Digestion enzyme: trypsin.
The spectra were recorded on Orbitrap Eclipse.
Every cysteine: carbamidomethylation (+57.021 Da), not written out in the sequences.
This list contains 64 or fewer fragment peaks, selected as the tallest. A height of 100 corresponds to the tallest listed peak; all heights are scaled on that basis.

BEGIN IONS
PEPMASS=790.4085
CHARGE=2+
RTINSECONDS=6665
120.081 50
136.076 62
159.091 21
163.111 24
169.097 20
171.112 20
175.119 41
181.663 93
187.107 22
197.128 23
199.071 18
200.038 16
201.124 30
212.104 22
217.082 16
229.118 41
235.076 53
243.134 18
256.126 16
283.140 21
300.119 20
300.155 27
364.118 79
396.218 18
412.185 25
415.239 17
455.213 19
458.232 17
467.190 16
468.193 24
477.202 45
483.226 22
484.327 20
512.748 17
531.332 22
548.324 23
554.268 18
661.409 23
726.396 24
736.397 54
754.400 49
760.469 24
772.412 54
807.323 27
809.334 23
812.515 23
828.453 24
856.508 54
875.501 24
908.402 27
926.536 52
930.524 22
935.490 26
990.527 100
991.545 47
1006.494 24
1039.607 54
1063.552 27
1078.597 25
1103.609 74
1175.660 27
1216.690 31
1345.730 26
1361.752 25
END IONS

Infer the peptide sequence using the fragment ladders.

Precursor: m/z 790.4085; charge: 2+; neutral mass: 1578.802 Da.

From the C-terminus, the y series, with water plus one proton (19.018) as its origin:
y1 175.119: +156.101 = R
y(n) 548.324: +373.205 = a gap, not read here
y(n) 661.409: +113.085 = L/I
y(n) 760.469: +99.060 = V
y(n) 875.501: +115.032 = D
y(n) 990.527: +115.026 = D
y(n) 1103.609: +113.082 = L/I
y(n) 1216.690: +113.081 = L/I
y(n) 1345.730: +129.040 = E
Mass difference, last y ion to MH+: 234.08 = a gap (could be M(+15.99) + S, in either order)

b-ion series, N-terminus onward, starting at 1.007 (a proton):
b2 235.076: +234.069 = a gap (could be M(+15.99) + S, in either order)
b3 364.118: +129.042 = E
b4 477.202: +113.084 = L/I

Result: [gap 234.069]ELLDDVL[gap 373.205]R, incomplete where a mass is shown. Leu and Ile weigh the same, so both are written L.

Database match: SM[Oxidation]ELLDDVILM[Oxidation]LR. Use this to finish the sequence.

The gap of 234.069 is SM[Oxidation], calculated 234.067.
The gap of 373.205 is LM[Oxidation]L, calculated 373.204.
Whole peptide: calculated 1578.800 Da, measured 1578.802.

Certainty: 99%
Peak annotations:
y1+: 175.119
b2+: 235.076
b3-CH4SO+: 300.119
b3+: 364.118
b4+: 477.202
y4-CH4SO+: 484.327
y4+: 548.324
y5+: 661.409
y6+: 760.469
y7+: 875.501
y8+: 990.527
y9-CH4SO+: 1039.607
y9+: 1103.609
y10+: 1216.690
y11+: 1345.730